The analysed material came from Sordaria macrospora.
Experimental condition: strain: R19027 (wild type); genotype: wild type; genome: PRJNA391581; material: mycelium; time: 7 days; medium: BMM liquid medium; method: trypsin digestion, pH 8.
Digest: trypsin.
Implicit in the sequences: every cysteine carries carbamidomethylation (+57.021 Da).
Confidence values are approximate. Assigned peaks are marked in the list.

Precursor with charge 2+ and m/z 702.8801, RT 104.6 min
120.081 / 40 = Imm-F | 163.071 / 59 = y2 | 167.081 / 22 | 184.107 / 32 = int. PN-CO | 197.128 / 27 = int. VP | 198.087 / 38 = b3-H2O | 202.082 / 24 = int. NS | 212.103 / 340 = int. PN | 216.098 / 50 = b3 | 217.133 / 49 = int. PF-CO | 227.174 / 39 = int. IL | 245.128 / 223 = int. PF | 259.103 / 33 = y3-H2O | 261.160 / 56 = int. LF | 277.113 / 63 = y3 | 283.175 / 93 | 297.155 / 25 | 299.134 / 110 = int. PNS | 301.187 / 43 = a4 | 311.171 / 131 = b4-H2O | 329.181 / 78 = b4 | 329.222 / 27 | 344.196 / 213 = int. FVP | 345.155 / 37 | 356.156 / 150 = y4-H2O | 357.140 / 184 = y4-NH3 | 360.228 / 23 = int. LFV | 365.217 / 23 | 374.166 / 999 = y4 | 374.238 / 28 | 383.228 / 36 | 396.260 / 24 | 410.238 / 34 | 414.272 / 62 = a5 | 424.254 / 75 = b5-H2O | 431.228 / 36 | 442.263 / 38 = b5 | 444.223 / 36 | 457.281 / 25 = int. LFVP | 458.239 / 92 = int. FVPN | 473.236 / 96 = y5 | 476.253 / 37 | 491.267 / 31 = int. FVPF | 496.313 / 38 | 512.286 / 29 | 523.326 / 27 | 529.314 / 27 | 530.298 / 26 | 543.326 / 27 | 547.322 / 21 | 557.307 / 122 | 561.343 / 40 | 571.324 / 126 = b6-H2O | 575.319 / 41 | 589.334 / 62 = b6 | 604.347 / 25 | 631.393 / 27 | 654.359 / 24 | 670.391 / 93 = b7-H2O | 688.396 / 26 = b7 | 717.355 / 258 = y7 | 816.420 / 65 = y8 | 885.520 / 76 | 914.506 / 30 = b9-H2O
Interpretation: GGTILFVPFVPNSG (prob. 99%)
Theoretical neutral mass: 1403.7449 Da | Precursor error: +0.5 ppm | Explained intensity: 80% | Protein's organism: Sordaria macrospora | Precursor neutral mass: 1403.746 Da | Specificity: one end was not made by the enzyme